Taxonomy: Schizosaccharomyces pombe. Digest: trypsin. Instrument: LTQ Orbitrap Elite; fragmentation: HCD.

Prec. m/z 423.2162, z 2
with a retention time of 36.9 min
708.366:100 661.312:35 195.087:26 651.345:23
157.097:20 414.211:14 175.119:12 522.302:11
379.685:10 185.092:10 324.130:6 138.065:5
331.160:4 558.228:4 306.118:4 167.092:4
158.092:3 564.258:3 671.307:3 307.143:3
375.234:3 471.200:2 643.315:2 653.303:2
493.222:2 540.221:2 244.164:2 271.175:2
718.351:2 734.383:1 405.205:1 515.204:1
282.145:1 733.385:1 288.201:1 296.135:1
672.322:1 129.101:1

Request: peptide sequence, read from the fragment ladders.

The precursor at m/z 423.2162 with charge 2+ has a neutral mass of 844.418 Da.

y ions in order from the C-terminus, measured from water plus a proton (19.018):
y1 175.119: +156.101 = R
y2 288.201: +113.082 = L/I
y3 375.234: +87.033 = S
y4 522.302: +147.068 = F
y5 651.345: +129.043 = E
y6 708.366: +57.021 = G
Mass difference, last y ion to MH+: 137.06 = H

The b series goes from the N-terminus, and its starting value is a proton (1.007):
b2 195.087: +194.080 = possibly G + H (order not shown)
b3 324.130: +129.043 = E
b4 471.200: +147.070 = F
b5 558.228: +87.028 = S
b6 671.307: +113.079 = L/I
MH+ - H2O - last b ion: 156.11 = R

The matched peptide reads HGEFSLR and has a calculated mass of 844.419 Da. The mass differences alone cannot distinguish L from I.

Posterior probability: 0.99
Assignments: 158.092: y1-NH3+, 167.092: a2+, 175.119: y1+, 195.087: b2+, 271.175: y2-NH3+, 288.201: y2+, 296.135: a3+, 306.118: b3-H2O+, 324.130: b3+, 375.234: y3+, 414.211: precursor-H2O++, 471.200: b4+, 522.302: y4+, 540.221: b5-H2O+, 558.228: b5+, 643.315: a6+, 651.345: y5+, 653.303: b6-H2O+, 671.307: b6+, 708.366: y6+
Another precursor seems to contribute: SPPAWC[Carbamidomethyl]K (2+), giving 185.092: b2+, 282.145: b3+, 307.143: y2+, 493.222: y3+, 564.258: y4+, 661.312: y5+